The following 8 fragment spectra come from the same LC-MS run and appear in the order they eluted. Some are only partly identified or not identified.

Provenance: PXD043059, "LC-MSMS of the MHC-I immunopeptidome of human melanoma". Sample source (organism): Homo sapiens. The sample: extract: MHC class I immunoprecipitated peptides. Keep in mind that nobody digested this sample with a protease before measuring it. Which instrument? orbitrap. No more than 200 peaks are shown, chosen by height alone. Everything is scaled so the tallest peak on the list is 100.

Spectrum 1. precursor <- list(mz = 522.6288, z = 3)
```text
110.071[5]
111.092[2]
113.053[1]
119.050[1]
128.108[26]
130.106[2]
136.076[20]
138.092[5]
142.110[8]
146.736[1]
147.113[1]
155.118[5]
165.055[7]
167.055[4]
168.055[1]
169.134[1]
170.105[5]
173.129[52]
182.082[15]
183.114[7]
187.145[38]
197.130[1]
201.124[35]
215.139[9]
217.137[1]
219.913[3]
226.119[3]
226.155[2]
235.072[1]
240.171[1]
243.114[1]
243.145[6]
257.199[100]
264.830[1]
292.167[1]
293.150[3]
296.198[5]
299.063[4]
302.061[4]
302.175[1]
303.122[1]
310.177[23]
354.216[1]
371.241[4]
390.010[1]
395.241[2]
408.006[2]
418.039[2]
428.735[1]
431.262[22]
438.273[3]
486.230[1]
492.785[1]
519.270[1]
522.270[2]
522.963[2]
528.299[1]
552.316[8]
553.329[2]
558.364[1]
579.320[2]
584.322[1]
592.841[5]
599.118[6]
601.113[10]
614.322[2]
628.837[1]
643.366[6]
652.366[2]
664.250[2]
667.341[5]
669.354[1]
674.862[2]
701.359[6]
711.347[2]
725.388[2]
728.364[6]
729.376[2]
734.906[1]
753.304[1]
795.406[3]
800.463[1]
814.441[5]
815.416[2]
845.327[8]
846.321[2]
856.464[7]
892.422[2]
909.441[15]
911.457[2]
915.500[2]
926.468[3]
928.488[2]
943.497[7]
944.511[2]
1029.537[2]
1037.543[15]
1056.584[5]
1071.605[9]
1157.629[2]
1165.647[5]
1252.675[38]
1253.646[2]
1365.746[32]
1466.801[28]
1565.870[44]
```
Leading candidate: VTISKKNQDNKKY
Confidence: confident, 99%
Close rivals: nothing close
Modifications: none
Formula: C68H116N20O22
Matched intensity: 67%
Bonds covered: 12 of 12
Protein match: NudC domain-containing protein 1 (NUDCD1, Q96RS6)
Matched peaks: 182.082 [y(1)] | 310.177 [y(2)] | 438.273 [y(3)] | 552.316 [y(4)] | 667.341 [y(5)] | 795.406 [y(6)] | 909.441 [y(7)] | 1037.543 [y(8)] | 519.270 [y(8) 2+] | 1165.647 [y(9)] | 1252.675 [y(10)] | 1365.746 [y(11)] | 1466.801 [y(12)] | 201.124 [b(2)] | 292.167 [y(2)-H2O] | 293.150 [y(2)-NH3] | 892.422 [y(7)-NH3] | 674.862 [y(11)-NH3 2+] | 725.388 [y(12)-NH3 2+] | 183.114 [b(2)-H2O] | 296.198 [b(3)-H2O] | 173.129 [a(2)] | 1565.870 [prec] | 187.145 [internal TI-CO] | 197.130 [internal TI-H2O] | 215.139 [internal TI] | 243.145 [internal KN] | 257.199 [internal KK] | 371.241 [internal KKN] | 486.230 [internal KNQD] | 136.076 [Y immonium]

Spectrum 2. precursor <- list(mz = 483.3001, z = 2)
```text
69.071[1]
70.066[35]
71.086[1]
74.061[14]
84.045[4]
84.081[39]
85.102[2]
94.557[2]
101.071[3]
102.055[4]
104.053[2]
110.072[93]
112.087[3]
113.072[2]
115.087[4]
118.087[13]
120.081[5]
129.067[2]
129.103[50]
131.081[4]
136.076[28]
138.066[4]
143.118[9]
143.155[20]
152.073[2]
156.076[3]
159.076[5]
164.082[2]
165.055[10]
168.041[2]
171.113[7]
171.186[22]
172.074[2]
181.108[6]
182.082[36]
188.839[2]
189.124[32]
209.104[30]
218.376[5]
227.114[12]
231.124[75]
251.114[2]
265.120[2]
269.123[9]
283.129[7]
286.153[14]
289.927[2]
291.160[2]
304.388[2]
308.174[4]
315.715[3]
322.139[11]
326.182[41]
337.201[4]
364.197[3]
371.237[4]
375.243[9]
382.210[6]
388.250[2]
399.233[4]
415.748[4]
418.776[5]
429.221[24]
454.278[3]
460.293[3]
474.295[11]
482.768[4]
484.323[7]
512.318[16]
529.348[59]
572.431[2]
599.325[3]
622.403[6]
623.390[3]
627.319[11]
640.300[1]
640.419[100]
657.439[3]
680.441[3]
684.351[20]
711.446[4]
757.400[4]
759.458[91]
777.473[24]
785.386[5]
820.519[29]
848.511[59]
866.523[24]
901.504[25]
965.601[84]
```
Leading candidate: ERLIKHAV
Confidence: confident, 99%
Close rivals: nothing close
Modifications: none
Formula: C43H76N14O11
Matched intensity: 50%
Bonds covered: 7 of 7
Protein match: 116 kDa U5 small nuclear ribonucleoprotein component (EFTUD2, Q15029)
Matched peaks: 118.087 [y(1)] | 189.124 [y(2)] | 326.182 [y(3)] | 454.278 [y(4)] | 680.441 [y(6)] | 418.776 [y(7) 2+] | 286.153 [b(2)] | 399.233 [b(3)] | 512.318 [b(4)] | 640.419 [b(5)] | 777.473 [b(6)] | 848.511 [b(7)] | 171.113 [y(2)-H2O] | 308.174 [y(3)-H2O] | 269.123 [b(2)-NH3] | 382.210 [b(3)-NH3] | 622.403 [b(5)-H2O] | 623.390 [b(5)-NH3] | 759.458 [b(6)-H2O] | 415.748 [b(7)-H2O 2+] | 102.055 [a(1)] | 371.237 [a(3)] | 484.323 [a(4)] | 820.519 [a(7)] | 474.295 [prec-H2O 2+] | 181.108 [internal HA-CO] | 209.104 [internal HA] | 337.201 [internal KHA] | 84.045 [E-H2O immonium] | 84.081 [K-NH3 immonium] | 110.072 [H immonium] | 112.087 [R-NH3 immonium]

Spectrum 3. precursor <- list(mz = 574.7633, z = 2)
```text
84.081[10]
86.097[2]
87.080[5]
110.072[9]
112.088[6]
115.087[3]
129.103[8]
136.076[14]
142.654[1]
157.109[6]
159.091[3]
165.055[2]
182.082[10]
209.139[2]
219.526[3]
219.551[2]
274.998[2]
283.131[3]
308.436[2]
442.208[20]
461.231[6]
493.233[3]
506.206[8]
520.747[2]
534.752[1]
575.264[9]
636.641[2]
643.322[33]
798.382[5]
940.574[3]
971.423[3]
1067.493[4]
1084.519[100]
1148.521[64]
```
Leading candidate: RSM(ox)DFGRTY
Confidence: fairly confident, 90%
Close rivals: nothing close
Modifications: oxidation on M3
Formula: C48H73N15O16S
Matched intensity: 45%
Bonds covered: 3 of 8
Protein match: Laminin subunit alpha-5 (LAMA5, O15230)
Matched peaks: 182.082 [y(1)] | 283.131 [y(2)] | 643.322 [y(5)] | 506.206 [b(4)] | 442.208 [b(4)-CH4SO] | 1148.521 [prec] | 112.088 [R-NH3 immonium] | 136.076 [Y immonium]

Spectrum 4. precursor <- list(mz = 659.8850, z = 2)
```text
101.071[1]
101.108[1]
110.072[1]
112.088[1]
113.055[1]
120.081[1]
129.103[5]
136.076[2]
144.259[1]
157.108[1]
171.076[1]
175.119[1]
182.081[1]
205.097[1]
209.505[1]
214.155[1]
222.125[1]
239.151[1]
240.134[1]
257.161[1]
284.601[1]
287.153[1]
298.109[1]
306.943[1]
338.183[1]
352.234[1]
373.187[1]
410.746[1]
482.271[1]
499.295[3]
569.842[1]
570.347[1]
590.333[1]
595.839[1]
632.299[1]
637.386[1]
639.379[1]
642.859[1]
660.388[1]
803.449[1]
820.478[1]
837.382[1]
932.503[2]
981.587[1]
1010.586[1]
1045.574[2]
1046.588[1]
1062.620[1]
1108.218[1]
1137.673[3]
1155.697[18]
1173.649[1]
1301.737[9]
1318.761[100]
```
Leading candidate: KQIENVLRRY
Confidence: tentative, 60%
Close rivals: anything else - tentative, 40%
Matched peaks: 182.081 [y(1)] | 338.183 [y(2)] | 820.478 [y(6)] | 410.746 [y(6) 2+] | 1062.620 [y(8)] | 595.839 [y(9) 2+] | 257.161 [b(2)] | 499.295 [b(4)] | 981.587 [b(8)] | 1137.673 [b(9)] | 590.333 [y(4)-NH3] | 803.449 [y(6)-NH3] | 932.503 [y(7)-NH3] | 1045.574 [y(8)-NH3] | 1173.649 [y(9)-NH3] | 239.151 [b(2)-H2O] | 240.134 [b(2)-NH3] | 352.234 [b(3)-H2O] | 101.108 [a(1)] | 1318.761 [prec] | 101.071 [Q immonium] | 112.088 [R-NH3 immonium] | 136.076 [Y immonium]

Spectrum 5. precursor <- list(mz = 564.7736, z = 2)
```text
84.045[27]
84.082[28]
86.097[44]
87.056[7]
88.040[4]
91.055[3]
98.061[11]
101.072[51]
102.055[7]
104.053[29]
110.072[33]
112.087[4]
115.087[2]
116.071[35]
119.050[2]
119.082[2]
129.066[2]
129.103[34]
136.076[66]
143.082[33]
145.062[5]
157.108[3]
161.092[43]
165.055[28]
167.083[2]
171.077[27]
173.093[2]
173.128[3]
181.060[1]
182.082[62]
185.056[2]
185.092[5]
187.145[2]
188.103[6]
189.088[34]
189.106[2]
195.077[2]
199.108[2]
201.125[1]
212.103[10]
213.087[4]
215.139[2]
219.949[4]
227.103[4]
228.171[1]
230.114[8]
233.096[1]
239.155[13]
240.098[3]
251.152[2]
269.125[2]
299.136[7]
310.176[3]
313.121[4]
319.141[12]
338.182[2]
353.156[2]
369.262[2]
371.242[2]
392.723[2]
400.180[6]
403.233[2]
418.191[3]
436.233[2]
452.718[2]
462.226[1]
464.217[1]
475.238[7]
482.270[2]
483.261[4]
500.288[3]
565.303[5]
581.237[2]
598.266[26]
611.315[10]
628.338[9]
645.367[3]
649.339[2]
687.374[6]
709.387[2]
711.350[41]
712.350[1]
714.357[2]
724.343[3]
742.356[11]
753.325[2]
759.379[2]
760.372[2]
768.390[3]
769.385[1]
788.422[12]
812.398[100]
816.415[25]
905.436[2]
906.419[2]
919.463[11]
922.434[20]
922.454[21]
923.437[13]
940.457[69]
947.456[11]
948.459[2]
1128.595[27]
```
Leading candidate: STQTIREMY
Confidence: confident, 99%
Close rivals: nothing close
Modifications: none
Formula: C47H77N13O17S
Matched intensity: 63%
Bonds covered: 7 of 8
Protein match: Dihydroorotate dehydrogenase (quinone), mitochondrial (DHODH, Q02127)
Matched peaks: 182.082 [y(1)] | 313.121 [y(2)] | 598.266 [y(4)] | 711.350 [y(5)] | 812.398 [y(6)] | 940.457 [y(7)] | 189.088 [b(2)] | 418.191 [b(4)] | 687.374 [b(6)] | 816.415 [b(7)] | 947.456 [b(8)] | 581.237 [y(4)-NH3] | 922.454 [y(7)-H2O] | 462.226 [y(7)-NH3 2+] | 171.077 [b(2)-H2O] | 299.136 [b(3)-H2O] | 400.180 [b(4)-H2O] | 161.092 [a(2)] | 788.422 [a(7)] | 919.463 [a(8)] | 187.145 [internal TI-CO] | 212.103 [internal TQ-H2O] | 215.139 [internal TI] | 230.114 [internal TQ] | 371.242 [internal TIR] | 84.045 [E-H2O immonium] | 86.097 [L/I immonium] | 101.072 [Q immonium] | 102.055 [E immonium] | 104.053 [M immonium] | 112.087 [R-NH3 immonium] | 136.076 [Y immonium] | 712.350 [y(5) 13C] | 948.459 [b(8) 13C]

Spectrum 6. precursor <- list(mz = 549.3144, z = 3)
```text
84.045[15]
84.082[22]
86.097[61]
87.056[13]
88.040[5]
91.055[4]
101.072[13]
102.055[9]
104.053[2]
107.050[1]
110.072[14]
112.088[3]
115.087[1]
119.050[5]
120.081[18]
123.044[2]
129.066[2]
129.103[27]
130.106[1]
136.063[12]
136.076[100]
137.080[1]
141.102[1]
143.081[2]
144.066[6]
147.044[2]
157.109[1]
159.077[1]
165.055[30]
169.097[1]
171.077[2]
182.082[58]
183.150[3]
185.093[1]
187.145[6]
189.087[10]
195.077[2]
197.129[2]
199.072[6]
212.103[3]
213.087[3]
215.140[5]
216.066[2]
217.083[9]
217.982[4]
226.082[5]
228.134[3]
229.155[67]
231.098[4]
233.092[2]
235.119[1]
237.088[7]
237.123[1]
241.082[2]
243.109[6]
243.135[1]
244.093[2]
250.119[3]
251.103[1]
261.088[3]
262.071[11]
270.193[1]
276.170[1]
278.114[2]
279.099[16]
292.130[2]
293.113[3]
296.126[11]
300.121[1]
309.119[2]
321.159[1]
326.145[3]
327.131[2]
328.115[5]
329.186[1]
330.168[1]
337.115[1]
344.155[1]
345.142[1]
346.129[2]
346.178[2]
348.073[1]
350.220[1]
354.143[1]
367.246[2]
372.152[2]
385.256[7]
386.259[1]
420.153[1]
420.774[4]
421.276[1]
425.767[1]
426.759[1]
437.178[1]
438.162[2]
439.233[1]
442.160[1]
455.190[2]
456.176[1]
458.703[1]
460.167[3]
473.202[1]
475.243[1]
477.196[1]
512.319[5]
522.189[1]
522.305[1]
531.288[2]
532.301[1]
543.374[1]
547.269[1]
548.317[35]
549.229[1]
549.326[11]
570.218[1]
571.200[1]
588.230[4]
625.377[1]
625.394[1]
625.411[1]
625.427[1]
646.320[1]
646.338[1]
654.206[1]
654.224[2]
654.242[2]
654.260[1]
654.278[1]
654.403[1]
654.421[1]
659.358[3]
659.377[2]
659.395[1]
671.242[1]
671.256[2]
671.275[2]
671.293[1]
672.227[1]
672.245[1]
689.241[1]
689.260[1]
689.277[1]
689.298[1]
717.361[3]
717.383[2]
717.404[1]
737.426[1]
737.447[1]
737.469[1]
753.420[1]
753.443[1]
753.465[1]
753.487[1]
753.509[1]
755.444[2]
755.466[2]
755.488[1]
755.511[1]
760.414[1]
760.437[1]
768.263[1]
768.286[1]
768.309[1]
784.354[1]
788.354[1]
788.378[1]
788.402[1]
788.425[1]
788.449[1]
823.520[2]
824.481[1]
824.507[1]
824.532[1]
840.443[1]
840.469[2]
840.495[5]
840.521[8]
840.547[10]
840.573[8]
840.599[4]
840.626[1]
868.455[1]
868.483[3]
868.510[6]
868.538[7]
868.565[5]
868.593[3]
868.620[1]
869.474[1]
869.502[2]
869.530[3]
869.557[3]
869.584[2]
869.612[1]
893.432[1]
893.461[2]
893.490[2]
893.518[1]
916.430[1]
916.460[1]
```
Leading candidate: RILEIQPHHARLY
Confidence: doubtful, 30%
Close rivals: KARLSRRSRSASSSP - doubtful, 10%; anything else - tentative, 60%
Matched peaks, taking the likeliest candidate: 182.082 [y(1)] | 522.305 [y(4)] | 659.358 [y(5)] | 893.461 [y(7)] | 270.193 [b(2)] | 512.319 [b(4)] | 625.411 [b(5)] | 753.465 [b(6)] | 425.767 [b(7) 2+] | 84.045 [E-H2O immonium] | 86.097 [L/I immonium] | 101.072 [Q immonium] | 102.055 [E immonium] | 110.072 [H immonium] | 112.088 [R-NH3 immonium] | 136.076 [Y immonium] | 137.080 [Y immonium 13C]

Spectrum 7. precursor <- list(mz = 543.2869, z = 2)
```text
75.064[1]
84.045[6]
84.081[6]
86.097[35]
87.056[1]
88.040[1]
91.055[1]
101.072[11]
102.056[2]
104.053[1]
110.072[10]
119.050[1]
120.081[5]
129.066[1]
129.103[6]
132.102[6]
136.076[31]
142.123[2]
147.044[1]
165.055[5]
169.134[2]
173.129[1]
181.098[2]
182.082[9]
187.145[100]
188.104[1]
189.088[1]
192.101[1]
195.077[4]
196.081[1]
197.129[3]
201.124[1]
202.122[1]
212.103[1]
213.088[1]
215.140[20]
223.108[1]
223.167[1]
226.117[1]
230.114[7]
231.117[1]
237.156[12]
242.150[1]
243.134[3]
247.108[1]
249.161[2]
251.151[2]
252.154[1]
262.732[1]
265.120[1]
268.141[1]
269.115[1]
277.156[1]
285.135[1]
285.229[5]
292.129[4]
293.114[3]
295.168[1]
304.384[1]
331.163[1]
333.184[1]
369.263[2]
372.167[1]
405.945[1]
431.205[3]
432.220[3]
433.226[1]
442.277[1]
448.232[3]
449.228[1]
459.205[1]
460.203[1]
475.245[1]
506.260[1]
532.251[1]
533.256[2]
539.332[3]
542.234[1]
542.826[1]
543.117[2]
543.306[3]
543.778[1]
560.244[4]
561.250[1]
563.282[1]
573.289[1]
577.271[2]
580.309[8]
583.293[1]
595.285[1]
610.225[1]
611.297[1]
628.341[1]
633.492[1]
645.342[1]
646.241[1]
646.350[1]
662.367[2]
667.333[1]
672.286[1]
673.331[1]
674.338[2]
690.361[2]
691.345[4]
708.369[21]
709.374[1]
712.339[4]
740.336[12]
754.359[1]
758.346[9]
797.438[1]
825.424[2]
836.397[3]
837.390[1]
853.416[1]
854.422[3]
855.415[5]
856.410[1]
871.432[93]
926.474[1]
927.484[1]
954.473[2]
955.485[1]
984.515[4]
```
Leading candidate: TLYQRYEI
Confidence: confident, 99%
Close rivals: nothing close
Modifications: none
Formula: C50H76N12O15
Matched intensity: 68%
Bonds covered: 7 of 7
Protein match: Metalloproteinase inhibitor 1 (TIMP1, P01033)
Matched peaks: 132.102 [y(1)] | 580.309 [y(4)] | 708.369 [y(5)] | 871.432 [y(6)] | 984.515 [y(7)] | 215.140 [b(2)] | 506.260 [b(4)] | 662.367 [b(5)] | 825.424 [b(6)] | 954.473 [b(7)] | 243.134 [y(2)-H2O] | 563.282 [y(4)-NH3] | 690.361 [y(5)-H2O] | 691.345 [y(5)-NH3] | 853.416 [y(6)-H2O] | 197.129 [b(2)-H2O] | 645.342 [b(5)-NH3] | 187.145 [a(2)] | 926.474 [a(7)] | 249.161 [internal LY-CO] | 265.120 [internal YE-CO] | 277.156 [internal LY] | 292.129 [internal YQ] | 293.114 [internal YE] | 448.232 [internal YQR] | 577.271 [internal QRYE] | 611.297 [internal YQRY] | 84.045 [E-H2O immonium] | 86.097 [L/I immonium] | 101.072 [Q immonium] | 102.056 [E immonium] | 136.076 [Y immonium] | 646.350 [b(5)-NH3 13C] | 709.374 [y(5) 13C] | 927.484 [a(7) 13C]

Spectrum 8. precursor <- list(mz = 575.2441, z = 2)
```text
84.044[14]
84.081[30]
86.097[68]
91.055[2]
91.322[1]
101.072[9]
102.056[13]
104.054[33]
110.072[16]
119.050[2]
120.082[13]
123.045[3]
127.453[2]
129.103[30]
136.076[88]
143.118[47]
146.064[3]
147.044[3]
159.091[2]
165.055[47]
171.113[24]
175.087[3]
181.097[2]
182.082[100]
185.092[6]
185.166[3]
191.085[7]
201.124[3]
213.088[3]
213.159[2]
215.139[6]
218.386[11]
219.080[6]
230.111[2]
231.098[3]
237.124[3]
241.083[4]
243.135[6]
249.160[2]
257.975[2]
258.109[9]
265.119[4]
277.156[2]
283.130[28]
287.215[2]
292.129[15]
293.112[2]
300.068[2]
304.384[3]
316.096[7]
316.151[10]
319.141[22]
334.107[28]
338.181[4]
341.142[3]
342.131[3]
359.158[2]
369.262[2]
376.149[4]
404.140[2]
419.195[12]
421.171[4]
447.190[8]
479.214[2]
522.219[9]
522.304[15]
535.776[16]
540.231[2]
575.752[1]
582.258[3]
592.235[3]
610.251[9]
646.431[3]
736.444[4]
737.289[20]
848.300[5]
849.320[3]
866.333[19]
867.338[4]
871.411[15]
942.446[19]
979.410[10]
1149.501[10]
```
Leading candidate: MSDLYQETY
Confidence: confident, 99%
Close rivals: nothing close
Modifications: none
Formula: C50H72N10O19S
Matched intensity: 52%
Bonds covered: 6 of 8
Protein match: Palmitoyltransferase ZDHHC4 (ZDHHC4, Q9NPG8)
Matched peaks: 182.082 [y(1)] | 283.130 [y(2)] | 540.231 [y(4)] | 219.080 [b(2)] | 334.107 [b(3)] | 447.190 [b(4)] | 610.251 [b(5)] | 265.119 [y(2)-H2O] | 522.219 [y(4)-H2O] | 316.096 [b(3)-H2O] | 191.085 [a(2)] | 419.195 [a(4)] | 582.258 [a(5)] | 213.088 [internal ET-H2O] | 231.098 [internal ET] | 249.160 [internal LY-CO] | 258.109 [internal QE] | 277.156 [internal LY] | 292.129 [internal YQ] | 316.151 [internal SDL] | 359.158 [internal QET] | 421.171 [internal YQE] | 479.214 [internal SDLY] | 84.044 [E-H2O immonium] | 86.097 [L/I immonium] | 101.072 [Q immonium] | 102.056 [E immonium] | 104.054 [M immonium] | 136.076 [Y immonium]